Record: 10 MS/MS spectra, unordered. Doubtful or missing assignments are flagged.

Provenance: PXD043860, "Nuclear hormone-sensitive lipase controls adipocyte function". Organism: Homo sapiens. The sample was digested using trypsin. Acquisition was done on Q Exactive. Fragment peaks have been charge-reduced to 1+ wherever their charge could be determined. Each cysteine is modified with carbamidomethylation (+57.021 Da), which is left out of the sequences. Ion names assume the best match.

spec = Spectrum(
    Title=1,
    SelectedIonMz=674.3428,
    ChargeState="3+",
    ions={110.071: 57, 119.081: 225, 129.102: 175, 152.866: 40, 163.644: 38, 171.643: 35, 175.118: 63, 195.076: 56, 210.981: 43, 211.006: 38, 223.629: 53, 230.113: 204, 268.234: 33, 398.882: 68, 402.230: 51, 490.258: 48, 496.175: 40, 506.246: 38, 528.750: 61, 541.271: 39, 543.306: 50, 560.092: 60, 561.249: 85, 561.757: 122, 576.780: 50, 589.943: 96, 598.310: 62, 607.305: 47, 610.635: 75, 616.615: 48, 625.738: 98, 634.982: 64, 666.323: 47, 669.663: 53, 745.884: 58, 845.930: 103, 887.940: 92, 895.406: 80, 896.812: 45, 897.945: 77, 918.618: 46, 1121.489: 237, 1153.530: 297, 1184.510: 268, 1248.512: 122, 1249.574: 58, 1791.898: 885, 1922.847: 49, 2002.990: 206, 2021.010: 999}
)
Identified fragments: 607.305 [y7]; 895.406 [y10 +NSS]; 1121.489 [y12 +PE]; 561.249 [y12^2]; 1249.574 [y13 +K]; 745.884 [y15^2 +KI]; 845.930 [y17^2 +AE]; 1791.898 [y18 +T]; 230.113 [b2 +TQ]; 129.102 [y1-18]; 887.940 [y18-17^2]; 2021.010 [precursor]
Top hit: TQTAEKIKPENSSSASTGGK
Confidence in the match: probable, 90%

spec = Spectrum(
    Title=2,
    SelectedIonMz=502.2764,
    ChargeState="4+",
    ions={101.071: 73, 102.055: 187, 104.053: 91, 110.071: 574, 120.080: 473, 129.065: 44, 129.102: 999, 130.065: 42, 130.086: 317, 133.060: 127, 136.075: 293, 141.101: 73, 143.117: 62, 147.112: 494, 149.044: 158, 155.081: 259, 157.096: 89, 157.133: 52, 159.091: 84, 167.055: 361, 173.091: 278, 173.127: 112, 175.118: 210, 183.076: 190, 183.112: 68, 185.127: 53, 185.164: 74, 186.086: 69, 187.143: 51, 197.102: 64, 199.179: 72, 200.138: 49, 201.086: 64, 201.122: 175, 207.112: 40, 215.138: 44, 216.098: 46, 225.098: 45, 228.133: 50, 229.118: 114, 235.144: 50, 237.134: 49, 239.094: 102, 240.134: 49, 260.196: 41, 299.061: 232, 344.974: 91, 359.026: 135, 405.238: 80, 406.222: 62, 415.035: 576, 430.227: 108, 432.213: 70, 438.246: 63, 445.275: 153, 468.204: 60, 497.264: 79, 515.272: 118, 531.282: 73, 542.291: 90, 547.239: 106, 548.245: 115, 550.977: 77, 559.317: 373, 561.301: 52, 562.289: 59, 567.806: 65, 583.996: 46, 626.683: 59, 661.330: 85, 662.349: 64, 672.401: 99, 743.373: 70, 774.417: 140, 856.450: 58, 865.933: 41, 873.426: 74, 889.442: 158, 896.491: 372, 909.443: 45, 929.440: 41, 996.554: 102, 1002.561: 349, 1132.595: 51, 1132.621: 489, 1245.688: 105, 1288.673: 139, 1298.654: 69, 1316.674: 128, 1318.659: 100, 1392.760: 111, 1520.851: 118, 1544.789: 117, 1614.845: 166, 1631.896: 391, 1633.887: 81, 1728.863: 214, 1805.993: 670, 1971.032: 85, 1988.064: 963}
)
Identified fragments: 147.112 [y1 +K]; 260.196 [y2 +I]; 445.275 [y4 +AN]; 559.317 [y5 +N]; 672.401 [y6 +L]; 405.238 [y7^2 +H]; 896.491 [y8 +S]; 1132.621 [y10 +HV]; 1245.688 [y11 +I]; 1392.760 [y12 +F]; 1520.851 [y13 +K]; 1805.993 [y16 +GVE]; 201.086 [b2 +EA]; 129.102 [y1-18]; 130.086 [y1-17]; 542.291 [y5-17]; 1631.896 [y14-18]; 183.076 [b2-18]; 468.204 [b5-18]; 743.373 [b7-18]; 856.450 [b8-18]; 497.264 [b9-18^2]; 1316.674 [b12-18]; 1544.789 [b14-17]; 1614.845 [b15-18]; 1728.863 [b16-18]; 102.055 [a1]; 173.091 [a2]; 101.071 [AG-28 internal]; 129.065 [AG internal]; 157.096 [GV internal]; 186.086 [NA internal]; 197.102 [SH-28 internal]; 200.138 [LN-28 internal]; 201.122 [VE-28 internal]; 225.098 [SH internal]; 228.133 [LN internal]; 229.118 [VE internal]; 237.134 [HV internal]; 110.071 [immonium H]; 120.080 [immonium F]
Top hit: EAGVEKFIHVSHLNANIK
Confidence in the match: secure, 99%

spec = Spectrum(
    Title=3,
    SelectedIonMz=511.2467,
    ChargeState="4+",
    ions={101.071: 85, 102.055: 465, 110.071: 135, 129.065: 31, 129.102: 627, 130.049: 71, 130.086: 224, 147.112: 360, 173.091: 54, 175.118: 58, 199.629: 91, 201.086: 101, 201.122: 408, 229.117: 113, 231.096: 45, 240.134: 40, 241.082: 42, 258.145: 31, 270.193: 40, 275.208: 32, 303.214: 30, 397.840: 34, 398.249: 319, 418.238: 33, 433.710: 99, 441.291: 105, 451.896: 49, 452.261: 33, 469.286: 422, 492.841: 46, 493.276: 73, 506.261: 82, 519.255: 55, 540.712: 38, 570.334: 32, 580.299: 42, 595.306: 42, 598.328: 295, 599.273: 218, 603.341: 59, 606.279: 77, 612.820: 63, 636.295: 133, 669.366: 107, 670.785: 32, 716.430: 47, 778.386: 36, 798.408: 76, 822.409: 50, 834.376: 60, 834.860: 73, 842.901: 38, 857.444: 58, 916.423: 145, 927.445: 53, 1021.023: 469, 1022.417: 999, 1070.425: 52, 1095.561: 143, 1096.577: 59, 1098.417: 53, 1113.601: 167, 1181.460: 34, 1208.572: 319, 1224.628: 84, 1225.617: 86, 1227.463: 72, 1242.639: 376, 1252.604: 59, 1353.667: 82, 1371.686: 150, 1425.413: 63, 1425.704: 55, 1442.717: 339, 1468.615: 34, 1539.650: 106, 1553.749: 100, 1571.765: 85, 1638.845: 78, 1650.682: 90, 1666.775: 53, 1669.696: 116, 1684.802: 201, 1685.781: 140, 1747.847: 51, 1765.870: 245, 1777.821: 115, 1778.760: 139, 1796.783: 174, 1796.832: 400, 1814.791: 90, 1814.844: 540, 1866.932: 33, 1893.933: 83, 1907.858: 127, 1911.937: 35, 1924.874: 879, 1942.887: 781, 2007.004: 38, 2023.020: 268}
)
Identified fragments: 147.112 [y1 +K]; 275.208 [y2 +K]; 603.341 [y5 +QAE]; 716.430 [y6 +L]; 778.386 [y12^2]; 519.255 [y12^3]; 1684.802 [y13 +E]; 842.901 [y13^2]; 1942.887 [y15 +EE]; 229.117 [b2 +VE]; 129.102 [y1-18]; 130.086 [y1-17]; 418.238 [y7-18^2]; 1666.775 [y13-18]; 1796.832 [y14-17]; 1924.874 [y15-18]; 201.122 [a2]; 101.071 [immonium Q]; 102.055 [immonium E]; 110.071 [immonium H]
Top hit: VEEEEERCQHLQAEKK
Confidence in the match: secure, 99%

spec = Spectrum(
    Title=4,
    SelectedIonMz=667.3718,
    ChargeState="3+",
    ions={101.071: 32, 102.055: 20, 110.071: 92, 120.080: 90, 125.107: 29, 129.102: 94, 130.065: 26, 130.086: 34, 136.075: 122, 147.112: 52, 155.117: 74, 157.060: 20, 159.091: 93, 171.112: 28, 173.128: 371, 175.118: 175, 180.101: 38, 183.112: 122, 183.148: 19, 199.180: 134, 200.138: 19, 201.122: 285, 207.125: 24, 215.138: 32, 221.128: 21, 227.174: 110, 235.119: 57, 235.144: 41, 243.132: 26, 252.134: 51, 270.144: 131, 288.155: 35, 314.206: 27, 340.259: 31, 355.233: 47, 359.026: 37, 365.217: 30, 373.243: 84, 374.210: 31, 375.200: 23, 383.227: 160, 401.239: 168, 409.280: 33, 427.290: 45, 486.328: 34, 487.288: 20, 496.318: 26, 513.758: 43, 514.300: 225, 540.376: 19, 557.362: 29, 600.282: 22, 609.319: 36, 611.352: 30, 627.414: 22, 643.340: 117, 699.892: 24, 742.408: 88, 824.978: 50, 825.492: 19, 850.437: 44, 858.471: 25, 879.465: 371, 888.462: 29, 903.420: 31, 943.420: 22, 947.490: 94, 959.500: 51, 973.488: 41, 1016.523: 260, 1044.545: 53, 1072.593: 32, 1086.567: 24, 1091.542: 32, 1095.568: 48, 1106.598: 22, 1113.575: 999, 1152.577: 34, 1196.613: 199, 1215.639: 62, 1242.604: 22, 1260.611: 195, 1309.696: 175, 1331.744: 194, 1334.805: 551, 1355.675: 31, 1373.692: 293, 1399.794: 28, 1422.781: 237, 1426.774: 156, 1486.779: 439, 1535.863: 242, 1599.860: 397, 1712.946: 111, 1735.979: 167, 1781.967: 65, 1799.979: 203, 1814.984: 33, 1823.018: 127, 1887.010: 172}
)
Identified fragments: 175.118 [y1 +R]; 514.300 [y4 +PLE]; 643.340 [y5 +E]; 742.408 [y6 +V]; 879.465 [y7 +H]; 1016.523 [y8 +H]; 1113.575 [y9 +P]; 1260.611 [y10 +M(+15.99)]; 1373.692 [y11 +L]; 1486.779 [y12 +I]; 1599.860 [y13 +I]; 1712.946 [y14 +L]; 1799.979 [y15 +S]; 1887.010 [y16 +S]; 201.122 [b2 +LS]; 288.155 [b3 +S]; 401.239 [b4 +L]; 1095.568 [y9-18]; 1196.613 [y10-64]; 1242.604 [y10-18]; 1309.696 [y11-64]; 1355.675 [y11-18]; 1422.781 [y12-64]; 1535.863 [y13-64]; 1735.979 [y15-64]; 1781.967 [y15-18]; 1823.018 [y16-64]; 183.112 [b2-18]; 270.144 [b3-18]; 383.227 [b4-18]; 173.128 [a2]; 373.243 [a4]; 199.180 [LI-28 internal]; 207.125 [PH-28 internal]; 215.138 [LE-28 internal]; 227.174 [LI internal]; 235.119 [PH internal]; 243.132 [LE internal]; 314.206 [SLI internal]; 340.259 [LII internal]; 374.210 [ILM(+15.99) internal]; 427.290 [SLII internal]; 102.055 [immonium E]; 110.071 [immonium H]
Top hit: LSSLIILM(+15.99)PHHVEPLER
Confidence in the match: secure, 99%

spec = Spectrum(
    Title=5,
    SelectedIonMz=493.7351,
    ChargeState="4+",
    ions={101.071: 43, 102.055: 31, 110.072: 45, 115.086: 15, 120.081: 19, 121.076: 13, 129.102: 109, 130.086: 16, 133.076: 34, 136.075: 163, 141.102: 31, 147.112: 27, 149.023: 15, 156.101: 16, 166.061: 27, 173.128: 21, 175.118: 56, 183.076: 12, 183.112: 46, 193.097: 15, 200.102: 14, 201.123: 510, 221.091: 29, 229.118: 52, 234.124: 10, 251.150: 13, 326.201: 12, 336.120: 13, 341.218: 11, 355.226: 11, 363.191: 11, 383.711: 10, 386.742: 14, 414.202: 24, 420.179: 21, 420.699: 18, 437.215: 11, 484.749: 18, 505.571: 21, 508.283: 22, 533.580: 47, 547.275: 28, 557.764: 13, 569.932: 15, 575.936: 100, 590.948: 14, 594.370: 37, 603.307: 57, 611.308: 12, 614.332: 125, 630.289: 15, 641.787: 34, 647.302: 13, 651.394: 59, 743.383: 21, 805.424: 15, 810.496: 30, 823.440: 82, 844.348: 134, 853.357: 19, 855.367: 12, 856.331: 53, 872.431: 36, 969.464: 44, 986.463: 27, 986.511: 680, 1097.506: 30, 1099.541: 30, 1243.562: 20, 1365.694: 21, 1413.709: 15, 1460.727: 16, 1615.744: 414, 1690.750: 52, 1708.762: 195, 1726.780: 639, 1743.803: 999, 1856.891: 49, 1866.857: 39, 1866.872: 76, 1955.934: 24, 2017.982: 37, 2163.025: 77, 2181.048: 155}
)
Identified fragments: 175.118 [y1 +R]; 614.332 [y5]; 743.383 [y6 +E]; 872.431 [y7 +E]; 969.464 [y8 +P]; 363.191 [y6-18^2]; 420.179 [b8-17^2]; 986.463 [precursor^2]; 102.055 [immonium E]; 120.081 [immonium F]
Top hit: (+42.01)-ADAEARAEFPEEARPDR
Confidence in the match: probable, 90%

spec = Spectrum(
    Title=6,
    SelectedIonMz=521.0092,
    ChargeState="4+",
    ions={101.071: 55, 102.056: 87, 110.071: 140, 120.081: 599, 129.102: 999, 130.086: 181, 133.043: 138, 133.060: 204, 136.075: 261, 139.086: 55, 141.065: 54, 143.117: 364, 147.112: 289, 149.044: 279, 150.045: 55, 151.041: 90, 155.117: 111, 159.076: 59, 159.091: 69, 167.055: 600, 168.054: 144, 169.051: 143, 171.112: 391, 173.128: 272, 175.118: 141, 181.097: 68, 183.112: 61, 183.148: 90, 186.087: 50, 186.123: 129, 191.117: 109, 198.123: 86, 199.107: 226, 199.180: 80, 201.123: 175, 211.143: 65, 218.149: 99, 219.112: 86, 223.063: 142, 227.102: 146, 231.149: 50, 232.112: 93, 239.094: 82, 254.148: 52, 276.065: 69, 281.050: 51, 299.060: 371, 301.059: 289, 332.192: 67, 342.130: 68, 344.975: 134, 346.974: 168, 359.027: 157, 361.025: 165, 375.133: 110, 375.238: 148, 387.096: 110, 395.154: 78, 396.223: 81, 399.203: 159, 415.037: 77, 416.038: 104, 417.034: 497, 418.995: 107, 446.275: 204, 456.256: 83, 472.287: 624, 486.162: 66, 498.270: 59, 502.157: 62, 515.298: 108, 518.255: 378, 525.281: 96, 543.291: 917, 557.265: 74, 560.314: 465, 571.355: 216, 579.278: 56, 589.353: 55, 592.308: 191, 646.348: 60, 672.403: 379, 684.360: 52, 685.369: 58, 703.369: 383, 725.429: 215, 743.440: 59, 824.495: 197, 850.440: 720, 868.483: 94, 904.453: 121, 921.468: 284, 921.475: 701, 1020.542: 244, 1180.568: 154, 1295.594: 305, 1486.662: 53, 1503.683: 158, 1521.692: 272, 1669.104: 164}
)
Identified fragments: 147.112 [y1 +K]; 218.149 [y2 +A]; 332.192 [y3 +N]; 518.255 [y5 +GE]; 646.348 [y6 +K]; 703.369 [y7 +G]; 850.440 [y8 +F]; 921.475 [y9 +A]; 1020.542 [y10 +V]; 1180.568 [y11 +C]; 1295.594 [y12 +D]; 1521.692 [y14 +PE]; 375.238 [b3 +KVF]; 446.275 [b4 +A]; 560.314 [b5 +N]; 129.102 [y1-18]; 130.086 [y1-17]; 201.123 [y2-17]; 904.453 [y9-17]; 1503.683 [y14-18]; 211.143 [b2-17]; 543.291 [b5-17]; 342.130 [PED internal]; 375.133 [DCV internal]; 502.157 [PEDC internal]; 102.056 [immonium E]; 120.081 [immonium F]; 133.043 [immonium C(cam)]
Top hit: KVFANPEDCVAFGKGENAK
Confidence in the match: secure, 99%

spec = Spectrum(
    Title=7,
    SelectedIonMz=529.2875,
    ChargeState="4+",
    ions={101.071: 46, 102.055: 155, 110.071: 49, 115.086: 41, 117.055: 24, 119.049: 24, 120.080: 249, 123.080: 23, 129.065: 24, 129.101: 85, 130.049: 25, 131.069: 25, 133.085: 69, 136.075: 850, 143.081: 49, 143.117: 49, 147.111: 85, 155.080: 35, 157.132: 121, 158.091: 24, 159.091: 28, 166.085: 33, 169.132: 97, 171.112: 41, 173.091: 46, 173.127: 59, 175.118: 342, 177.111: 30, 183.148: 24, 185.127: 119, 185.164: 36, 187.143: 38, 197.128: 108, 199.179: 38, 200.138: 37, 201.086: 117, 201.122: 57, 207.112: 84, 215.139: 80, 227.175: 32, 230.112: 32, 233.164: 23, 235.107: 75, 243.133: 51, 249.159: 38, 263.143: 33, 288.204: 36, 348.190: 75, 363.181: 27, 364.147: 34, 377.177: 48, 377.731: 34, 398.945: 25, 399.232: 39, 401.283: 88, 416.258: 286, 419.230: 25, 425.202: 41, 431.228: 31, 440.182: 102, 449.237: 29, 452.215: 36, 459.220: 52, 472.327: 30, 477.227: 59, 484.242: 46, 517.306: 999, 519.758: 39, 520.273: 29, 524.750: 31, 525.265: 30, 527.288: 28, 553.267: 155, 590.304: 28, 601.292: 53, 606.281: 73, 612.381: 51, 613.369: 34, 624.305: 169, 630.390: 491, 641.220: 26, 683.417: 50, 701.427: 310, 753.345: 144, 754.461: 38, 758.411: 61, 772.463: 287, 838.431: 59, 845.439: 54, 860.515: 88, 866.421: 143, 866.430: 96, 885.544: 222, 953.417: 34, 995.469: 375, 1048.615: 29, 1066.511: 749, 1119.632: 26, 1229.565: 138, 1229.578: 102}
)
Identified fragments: 175.118 [y1 +R]; 288.204 [y2 +L]; 416.258 [y3 +Q]; 517.306 [y4 +T]; 630.390 [y5 +L]; 701.427 [y6 +A]; 772.463 [y7 +A]; 885.544 [y8 +L]; 1048.615 [y9 +Y]; 1119.632 [y10 +A]; 440.182 [b4]; 553.267 [b5 +L]; 624.305 [b6 +A]; 753.345 [b7 +E]; 377.177 [b7^2]; 866.430 [b8 +L]; 995.469 [b9 +E]; 1066.511 [b10 +A]; 1229.578 [b11 +Y]; 158.091 [y1-17]; 399.232 [y3-17]; 612.381 [y5-18]; 613.369 [y5-17]; 683.417 [y6-18]; 754.461 [y7-18]; 377.731 [y7-18^2]; 425.202 [b8-17^2]; 524.750 [b10-18^2]; 606.281 [b11-18^2]; 838.431 [a8]; 115.086 [AA-28 internal]; 143.081 [AA internal]; 157.132 [LA-28 internal]; 173.091 [AE-28 internal]; 185.127 [LA internal]; 187.143 [LT-28 internal]; 197.128 [LT-18 internal]; 201.086 [AE internal]; 207.112 [AY-28 internal]; 215.139 [LT internal]; 230.112 [TQ internal]; 235.107 [AY internal]; 243.133 [EL internal]; 348.190 [AYL internal]; 364.147 [EAY internal]; 477.227 [LEAY internal]; 101.071 [immonium Q]; 102.055 [immonium E]; 110.071 [immonium H]; 136.075 [immonium Y]
Top hit: TSHNLAELEAYLAALTQLR
Confidence in the match: secure, 99%

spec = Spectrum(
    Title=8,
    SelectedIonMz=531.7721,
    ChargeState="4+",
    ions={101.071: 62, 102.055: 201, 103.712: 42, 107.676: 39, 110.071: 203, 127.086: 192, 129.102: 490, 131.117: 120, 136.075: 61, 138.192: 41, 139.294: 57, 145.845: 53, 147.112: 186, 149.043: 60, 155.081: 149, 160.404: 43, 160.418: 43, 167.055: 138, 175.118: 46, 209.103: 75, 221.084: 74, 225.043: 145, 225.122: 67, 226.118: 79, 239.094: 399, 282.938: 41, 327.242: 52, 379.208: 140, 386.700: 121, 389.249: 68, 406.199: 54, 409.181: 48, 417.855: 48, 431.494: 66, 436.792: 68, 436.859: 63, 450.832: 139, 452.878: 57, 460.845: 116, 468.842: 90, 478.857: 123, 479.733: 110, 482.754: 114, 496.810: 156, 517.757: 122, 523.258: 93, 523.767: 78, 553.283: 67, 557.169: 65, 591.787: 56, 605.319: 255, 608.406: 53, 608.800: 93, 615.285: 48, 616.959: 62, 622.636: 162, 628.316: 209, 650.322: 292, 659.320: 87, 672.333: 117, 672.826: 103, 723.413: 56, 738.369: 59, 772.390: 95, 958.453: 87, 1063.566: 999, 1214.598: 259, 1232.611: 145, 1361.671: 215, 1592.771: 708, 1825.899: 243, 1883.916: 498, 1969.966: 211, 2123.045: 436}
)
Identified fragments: 147.112 [y1 +K]; 389.249 [y3 +NK]; 605.319 [y5 +SE]; 1232.611 [y10]; 1361.671 [y11 +E]; 628.316 [y16^3]; 379.208 [b3 +LQH]; 650.322 [b6 +AAE]; 129.102 [y1-18]; 958.453 [y8-18]; 479.733 [y8-18^2]; 1214.598 [y10-18]; 672.333 [y11-18^2]; 672.826 [y11-17^2]; 225.122 [b2-17]; 409.181 [HAAE internal]; 101.071 [immonium Q]; 102.055 [immonium E]; 110.071 [immonium H]
Top hit: LQHAAELEQKQNESENKK
Confidence in the match: probable, 90%

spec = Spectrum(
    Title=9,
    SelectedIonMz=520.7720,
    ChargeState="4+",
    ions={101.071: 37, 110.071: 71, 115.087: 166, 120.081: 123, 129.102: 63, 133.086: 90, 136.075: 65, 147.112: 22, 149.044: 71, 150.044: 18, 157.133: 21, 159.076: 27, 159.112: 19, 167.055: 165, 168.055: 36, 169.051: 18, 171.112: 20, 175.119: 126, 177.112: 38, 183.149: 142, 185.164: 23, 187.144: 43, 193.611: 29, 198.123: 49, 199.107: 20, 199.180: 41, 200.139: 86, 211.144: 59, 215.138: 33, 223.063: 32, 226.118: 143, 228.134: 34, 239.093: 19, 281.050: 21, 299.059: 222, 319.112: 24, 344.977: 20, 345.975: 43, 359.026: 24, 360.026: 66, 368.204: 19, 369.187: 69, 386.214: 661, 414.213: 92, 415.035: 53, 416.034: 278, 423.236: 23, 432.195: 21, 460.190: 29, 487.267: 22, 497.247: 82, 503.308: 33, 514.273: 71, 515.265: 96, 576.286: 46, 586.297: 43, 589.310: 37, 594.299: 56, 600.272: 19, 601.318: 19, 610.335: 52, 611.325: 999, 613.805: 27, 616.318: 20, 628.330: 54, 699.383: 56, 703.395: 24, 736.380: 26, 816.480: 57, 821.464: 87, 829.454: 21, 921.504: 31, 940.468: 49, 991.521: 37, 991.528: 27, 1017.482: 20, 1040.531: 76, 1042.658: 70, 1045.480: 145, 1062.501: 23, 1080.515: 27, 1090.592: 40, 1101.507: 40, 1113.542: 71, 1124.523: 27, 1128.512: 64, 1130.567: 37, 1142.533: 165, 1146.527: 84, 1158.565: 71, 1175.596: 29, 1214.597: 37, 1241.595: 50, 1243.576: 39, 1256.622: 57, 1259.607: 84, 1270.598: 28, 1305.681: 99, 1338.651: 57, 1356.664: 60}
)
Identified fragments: 175.119 [y1 +R]; 386.214 [b3 +TQR]; 193.611 [b3^2]; 368.204 [b3-18]; 369.187 [b3-17]; 589.310 [b12-17^2]; 1040.531 [precursor^2]; 101.071 [immonium Q]
Top hit: TQRTPGRSPAAAIEEPWGR
Confidence in the match: uncertain, 60%
Runners-up: something else, uncertain, 40%

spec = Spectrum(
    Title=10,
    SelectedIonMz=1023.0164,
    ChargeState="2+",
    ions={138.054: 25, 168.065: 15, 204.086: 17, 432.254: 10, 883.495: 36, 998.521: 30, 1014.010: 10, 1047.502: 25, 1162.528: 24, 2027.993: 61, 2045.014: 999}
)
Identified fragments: 432.254 [y4]; 1047.502 [y10]; 1162.528 [y11 +D]; 883.495 [b7]; 998.521 [b8 +D]; 1014.010 [precursor-18^2]; 2045.014 [precursor]
Top hit: KLQRELDDATEANEGLSR
Confidence in the match: uncertain, 60%
Runners-up: something else, uncertain, 40%